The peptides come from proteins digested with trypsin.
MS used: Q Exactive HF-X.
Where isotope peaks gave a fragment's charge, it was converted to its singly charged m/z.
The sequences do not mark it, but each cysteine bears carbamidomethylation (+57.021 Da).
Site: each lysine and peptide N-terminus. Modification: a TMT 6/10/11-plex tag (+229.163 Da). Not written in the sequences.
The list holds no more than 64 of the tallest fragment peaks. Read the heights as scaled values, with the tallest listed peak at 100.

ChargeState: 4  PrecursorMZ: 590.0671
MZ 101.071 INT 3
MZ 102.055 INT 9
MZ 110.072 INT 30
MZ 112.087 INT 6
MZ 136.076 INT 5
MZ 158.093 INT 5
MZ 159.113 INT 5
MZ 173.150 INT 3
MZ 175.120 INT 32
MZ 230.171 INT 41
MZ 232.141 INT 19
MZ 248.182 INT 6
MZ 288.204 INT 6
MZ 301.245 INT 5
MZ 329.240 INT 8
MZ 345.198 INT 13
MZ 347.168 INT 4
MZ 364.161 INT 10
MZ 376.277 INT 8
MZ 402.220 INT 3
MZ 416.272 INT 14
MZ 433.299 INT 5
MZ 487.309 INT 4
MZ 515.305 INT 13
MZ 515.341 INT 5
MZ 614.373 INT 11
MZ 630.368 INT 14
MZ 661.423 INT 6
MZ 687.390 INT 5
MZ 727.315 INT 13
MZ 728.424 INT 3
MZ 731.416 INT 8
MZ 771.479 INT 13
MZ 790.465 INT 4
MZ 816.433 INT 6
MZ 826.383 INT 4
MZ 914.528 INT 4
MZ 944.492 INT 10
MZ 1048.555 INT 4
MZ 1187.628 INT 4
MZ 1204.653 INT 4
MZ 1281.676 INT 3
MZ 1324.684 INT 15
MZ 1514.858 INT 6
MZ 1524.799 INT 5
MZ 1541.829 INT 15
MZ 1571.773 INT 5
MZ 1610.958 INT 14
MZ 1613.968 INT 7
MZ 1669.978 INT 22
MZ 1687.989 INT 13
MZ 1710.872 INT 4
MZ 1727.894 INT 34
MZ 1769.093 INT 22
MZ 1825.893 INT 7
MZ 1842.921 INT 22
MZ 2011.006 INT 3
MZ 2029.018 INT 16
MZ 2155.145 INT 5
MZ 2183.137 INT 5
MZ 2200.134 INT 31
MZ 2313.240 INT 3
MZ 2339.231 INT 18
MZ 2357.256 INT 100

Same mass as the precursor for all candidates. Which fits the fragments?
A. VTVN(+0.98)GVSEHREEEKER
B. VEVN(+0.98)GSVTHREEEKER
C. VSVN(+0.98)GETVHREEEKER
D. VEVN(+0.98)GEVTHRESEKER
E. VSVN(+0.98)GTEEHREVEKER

Answer: C
Matched fragment ions of the b and y series: 9 for A, 11 for B, 17 for C, 6 for D and 12 for E.

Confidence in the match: 0.99
Fragment assignments: 2357.256 is precursor; 230.171 is tag ion; 1727.894 is y12; 175.120 is y1; 110.072 is imm(H); 1842.921 is y13; 2029.018 is y15; 1541.829 is y10; 1324.684 is y8-17; 416.272 is b2; 630.368 is b4; 102.055 is imm(E); 329.240 is b1; 1825.893 is y13-17; 112.087 is imm(R-17); 661.423 is y3; 816.433 is b6; 2183.137 is b15; 515.341 is b3; 158.093 is y1-17; 301.245 is a1; 687.390 is b5; 1524.799 is y10-17; 2155.145 is a15; 1710.872 is y12-17; 1048.555 is y6; 790.465 is y4; 1187.628 is y7-17; 1204.653 is y7; 2011.006 is y15-18; 402.220 is y7^3